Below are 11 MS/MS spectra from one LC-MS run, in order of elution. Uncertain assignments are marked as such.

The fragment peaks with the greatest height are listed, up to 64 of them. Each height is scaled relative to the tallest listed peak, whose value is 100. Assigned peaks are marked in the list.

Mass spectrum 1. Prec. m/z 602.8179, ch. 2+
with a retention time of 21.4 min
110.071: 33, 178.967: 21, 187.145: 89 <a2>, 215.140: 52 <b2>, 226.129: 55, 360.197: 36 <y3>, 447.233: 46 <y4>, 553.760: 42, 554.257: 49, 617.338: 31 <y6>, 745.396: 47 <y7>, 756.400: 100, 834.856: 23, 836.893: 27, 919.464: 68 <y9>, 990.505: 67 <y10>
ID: TLASSQAVSNAR [very strong]
From protein: Glyoxalase domain-containing protein 4 (GLOD4, Q9HC38)

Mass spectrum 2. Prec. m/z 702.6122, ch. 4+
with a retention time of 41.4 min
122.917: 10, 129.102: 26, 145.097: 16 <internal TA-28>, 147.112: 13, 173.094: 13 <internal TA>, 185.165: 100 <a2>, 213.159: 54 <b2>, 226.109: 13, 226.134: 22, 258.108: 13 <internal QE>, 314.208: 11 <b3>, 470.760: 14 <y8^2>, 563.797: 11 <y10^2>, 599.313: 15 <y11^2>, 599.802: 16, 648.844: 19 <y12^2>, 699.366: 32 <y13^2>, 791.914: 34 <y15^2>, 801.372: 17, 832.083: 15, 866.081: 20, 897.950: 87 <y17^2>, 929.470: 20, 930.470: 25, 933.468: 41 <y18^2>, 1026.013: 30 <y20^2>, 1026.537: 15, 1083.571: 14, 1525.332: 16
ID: IVTAQENGKAPDGQTVAGEVMGPQRPR isolated at M+1 [weak]; or IVTAQEN[+0.9840]GKAPDGQTVAGEVMGPQRPR [very weak]
From protein: WD repeat-containing protein 44 (WDR44, Q5JSH3)

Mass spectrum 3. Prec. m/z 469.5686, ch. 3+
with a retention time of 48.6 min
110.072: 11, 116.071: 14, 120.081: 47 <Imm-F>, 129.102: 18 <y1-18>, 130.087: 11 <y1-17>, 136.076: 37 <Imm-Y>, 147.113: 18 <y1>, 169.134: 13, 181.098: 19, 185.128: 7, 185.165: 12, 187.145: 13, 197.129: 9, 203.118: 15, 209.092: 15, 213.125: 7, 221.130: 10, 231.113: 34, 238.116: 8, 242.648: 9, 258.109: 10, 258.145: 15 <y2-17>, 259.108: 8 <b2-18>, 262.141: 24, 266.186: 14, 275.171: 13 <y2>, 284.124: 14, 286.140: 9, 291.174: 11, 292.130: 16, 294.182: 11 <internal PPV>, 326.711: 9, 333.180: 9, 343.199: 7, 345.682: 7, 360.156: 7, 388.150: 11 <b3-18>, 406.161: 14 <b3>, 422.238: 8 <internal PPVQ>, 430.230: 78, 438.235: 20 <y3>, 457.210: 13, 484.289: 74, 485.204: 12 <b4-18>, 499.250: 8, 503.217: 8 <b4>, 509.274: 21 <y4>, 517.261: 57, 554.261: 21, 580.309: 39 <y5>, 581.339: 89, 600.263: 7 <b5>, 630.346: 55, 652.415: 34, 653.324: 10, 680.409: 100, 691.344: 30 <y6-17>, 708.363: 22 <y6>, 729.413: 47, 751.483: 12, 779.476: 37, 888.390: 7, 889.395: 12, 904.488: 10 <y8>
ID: EFT[+27.9949]PPVQAAYQK [strong]; or [+27.9949]-EFTPPVQAAYQK [very weak]
From protein: Hemoglobin subunit beta (HBB, P68871)

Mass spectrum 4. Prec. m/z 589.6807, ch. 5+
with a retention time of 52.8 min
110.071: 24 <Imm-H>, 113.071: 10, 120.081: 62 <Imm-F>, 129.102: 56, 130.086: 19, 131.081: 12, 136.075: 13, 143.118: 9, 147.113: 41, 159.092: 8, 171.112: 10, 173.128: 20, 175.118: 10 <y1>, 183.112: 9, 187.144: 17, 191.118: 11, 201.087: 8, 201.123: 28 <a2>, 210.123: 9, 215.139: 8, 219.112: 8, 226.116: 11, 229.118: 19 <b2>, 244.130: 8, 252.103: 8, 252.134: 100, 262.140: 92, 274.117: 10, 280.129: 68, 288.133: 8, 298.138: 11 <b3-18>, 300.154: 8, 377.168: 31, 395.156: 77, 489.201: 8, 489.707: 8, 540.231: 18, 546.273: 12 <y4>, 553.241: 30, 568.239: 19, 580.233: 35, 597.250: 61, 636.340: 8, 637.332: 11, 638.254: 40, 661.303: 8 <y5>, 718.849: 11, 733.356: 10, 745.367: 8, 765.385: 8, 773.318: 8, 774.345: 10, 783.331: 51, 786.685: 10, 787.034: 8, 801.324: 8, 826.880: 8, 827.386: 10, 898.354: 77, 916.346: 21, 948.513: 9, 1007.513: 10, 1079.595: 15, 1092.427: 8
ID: IDSLLENDRQQTHMLDVM[+15.9949]QDHFSR [very weak]; or IDSLLENDRQQTHM[+15.9949]LDVMQDHFSR [very weak]

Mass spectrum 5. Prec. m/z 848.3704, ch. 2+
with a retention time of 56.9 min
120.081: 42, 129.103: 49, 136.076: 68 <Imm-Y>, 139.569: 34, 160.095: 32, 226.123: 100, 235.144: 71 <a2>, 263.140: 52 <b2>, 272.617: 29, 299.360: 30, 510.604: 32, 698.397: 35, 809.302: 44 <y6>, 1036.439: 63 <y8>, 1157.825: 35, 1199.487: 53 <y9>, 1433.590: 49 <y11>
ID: VYAYYNLEES[+27.9949]C[+57.0215]TR [very weak]; or VYAYYNLEESC[+57.0215]T[+27.9949]R [very weak]

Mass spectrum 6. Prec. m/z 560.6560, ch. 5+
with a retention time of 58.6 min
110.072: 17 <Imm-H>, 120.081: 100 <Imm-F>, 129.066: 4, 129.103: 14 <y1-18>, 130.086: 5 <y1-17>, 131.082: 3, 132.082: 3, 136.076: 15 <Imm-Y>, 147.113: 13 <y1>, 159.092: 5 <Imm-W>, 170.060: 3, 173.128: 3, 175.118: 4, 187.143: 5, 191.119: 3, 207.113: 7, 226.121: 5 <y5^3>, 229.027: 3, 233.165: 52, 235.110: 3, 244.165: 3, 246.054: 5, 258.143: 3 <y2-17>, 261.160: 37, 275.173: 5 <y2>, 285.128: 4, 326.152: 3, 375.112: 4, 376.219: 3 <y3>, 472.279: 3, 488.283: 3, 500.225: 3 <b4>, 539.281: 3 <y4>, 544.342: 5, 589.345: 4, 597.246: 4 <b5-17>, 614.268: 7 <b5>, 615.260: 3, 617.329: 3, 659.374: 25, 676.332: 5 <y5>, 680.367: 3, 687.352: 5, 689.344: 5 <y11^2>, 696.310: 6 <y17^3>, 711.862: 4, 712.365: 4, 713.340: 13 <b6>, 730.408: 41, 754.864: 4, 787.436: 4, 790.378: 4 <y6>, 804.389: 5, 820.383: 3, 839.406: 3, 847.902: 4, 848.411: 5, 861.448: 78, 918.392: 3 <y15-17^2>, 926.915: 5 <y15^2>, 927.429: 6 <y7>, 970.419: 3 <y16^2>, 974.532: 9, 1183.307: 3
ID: WQQGNVFSC[+57.0215]S[-18.0106]VM[+15.9949]HEALHNHYTQK [moderate]; or WQQGNVFSC[+57.0215]SVM[+15.9949]HE[-18.0106]ALHNHYTQK [very weak]; or WQQGNVFS[-18.0106]C[+57.0215]SVM[+15.9949]HEALHNHYTQK [very weak]

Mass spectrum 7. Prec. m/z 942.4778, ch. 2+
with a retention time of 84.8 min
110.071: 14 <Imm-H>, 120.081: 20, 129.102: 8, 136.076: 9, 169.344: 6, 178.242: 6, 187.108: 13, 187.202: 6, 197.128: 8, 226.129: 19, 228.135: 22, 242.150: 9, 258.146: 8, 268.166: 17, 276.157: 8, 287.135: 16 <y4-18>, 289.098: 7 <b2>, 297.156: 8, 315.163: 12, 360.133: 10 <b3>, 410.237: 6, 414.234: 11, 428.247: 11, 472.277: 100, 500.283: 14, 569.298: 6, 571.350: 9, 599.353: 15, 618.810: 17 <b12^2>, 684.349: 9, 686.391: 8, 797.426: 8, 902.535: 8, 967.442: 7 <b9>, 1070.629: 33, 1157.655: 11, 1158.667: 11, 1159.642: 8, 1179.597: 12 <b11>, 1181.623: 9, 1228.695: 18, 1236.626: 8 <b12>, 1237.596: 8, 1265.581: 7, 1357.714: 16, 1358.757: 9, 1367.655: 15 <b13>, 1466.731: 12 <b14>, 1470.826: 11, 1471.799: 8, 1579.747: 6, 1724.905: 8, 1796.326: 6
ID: C[+57.0215]QAVQVHGSVLGMVIGGTA [strong]
From protein: Meprin A subunit alpha (MEP1A, Q16819)

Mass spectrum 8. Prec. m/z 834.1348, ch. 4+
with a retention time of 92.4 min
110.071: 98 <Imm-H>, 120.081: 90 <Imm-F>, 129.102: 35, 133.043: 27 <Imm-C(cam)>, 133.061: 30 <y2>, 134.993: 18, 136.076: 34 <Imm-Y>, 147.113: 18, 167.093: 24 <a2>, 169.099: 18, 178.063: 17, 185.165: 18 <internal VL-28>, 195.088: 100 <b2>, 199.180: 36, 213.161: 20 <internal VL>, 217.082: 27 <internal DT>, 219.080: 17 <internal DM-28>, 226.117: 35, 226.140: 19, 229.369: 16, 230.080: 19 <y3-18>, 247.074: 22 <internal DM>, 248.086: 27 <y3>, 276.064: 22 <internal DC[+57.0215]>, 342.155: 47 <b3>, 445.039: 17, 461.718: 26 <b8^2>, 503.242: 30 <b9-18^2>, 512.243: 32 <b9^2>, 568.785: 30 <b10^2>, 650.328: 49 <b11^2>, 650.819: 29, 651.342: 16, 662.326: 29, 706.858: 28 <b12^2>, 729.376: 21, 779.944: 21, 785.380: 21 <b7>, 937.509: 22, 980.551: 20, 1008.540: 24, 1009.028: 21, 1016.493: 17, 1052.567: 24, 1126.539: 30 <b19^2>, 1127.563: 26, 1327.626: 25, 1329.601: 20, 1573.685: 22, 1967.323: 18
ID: GHFLSGWHTIYLPDC[+57.0215]RPLTVLC[+57.0215]DMDTDGG [strong]
From protein: Ficolin-2 (FCN2, Q15485)

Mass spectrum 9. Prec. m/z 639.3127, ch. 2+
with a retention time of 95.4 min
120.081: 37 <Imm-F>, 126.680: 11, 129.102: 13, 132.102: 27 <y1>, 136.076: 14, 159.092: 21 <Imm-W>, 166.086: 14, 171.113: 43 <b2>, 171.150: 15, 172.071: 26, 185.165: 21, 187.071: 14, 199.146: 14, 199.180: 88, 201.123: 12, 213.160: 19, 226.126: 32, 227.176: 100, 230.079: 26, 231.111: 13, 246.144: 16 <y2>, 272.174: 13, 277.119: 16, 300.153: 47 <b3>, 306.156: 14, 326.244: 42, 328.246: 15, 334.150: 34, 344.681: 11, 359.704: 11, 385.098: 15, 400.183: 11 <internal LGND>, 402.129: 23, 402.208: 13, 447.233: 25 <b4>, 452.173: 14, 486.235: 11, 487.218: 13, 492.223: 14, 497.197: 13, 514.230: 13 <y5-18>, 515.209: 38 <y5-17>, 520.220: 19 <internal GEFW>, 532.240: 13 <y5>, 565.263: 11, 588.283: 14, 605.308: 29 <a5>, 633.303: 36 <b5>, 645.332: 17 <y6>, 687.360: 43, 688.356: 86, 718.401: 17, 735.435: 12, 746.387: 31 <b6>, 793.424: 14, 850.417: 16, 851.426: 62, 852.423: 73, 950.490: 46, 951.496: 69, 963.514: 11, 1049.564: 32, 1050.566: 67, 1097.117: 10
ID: LGEFWLGNDNI [very strong]

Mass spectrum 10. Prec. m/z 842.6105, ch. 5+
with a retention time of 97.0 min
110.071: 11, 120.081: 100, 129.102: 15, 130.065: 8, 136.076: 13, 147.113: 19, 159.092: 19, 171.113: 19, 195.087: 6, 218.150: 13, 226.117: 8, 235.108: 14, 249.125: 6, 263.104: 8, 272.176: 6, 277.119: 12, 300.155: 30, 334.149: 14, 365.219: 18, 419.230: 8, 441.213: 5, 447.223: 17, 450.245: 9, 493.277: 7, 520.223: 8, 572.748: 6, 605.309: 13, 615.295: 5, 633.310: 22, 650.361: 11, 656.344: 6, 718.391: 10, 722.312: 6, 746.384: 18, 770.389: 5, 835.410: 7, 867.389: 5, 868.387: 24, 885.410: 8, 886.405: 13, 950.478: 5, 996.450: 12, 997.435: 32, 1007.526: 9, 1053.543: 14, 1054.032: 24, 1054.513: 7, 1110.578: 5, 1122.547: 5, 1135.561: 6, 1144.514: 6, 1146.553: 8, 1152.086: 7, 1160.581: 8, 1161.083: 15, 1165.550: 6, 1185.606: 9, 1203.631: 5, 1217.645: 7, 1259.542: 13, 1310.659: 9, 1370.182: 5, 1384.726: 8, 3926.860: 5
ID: none found

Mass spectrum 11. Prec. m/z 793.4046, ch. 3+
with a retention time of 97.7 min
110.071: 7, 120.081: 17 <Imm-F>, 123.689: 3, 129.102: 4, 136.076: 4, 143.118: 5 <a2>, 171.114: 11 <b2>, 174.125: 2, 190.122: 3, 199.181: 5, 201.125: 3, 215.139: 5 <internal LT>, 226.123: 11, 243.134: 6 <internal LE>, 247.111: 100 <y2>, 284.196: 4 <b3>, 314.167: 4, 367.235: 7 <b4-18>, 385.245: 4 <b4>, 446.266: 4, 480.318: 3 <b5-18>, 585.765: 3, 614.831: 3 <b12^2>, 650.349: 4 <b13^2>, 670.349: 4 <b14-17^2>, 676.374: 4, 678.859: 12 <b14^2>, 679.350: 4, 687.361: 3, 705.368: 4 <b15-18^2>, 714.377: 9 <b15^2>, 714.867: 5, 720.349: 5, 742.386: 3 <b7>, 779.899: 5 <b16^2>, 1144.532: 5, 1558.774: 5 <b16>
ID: AVLTIDEKGTEAAGAMFLEAIPM [strong]
From protein: Alpha-1-antitrypsin (SERPINA1, P01009)

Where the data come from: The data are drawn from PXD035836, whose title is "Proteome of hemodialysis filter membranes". The analysed material came from Homo sapiens. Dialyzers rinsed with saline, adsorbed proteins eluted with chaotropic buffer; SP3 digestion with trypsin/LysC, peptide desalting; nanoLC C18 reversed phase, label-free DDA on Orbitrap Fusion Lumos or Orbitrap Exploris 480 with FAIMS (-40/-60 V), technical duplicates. The sample: material: hemodialysis membrane eluate; clinical group: end stage renal disease; treatment: hemodialysis; extract: chaotropic buffer elution; time: day 9; method: Orbitrap Exploris 480 with FAIMS. The proteins were cleaved with trypsin. Fragmented by HCD.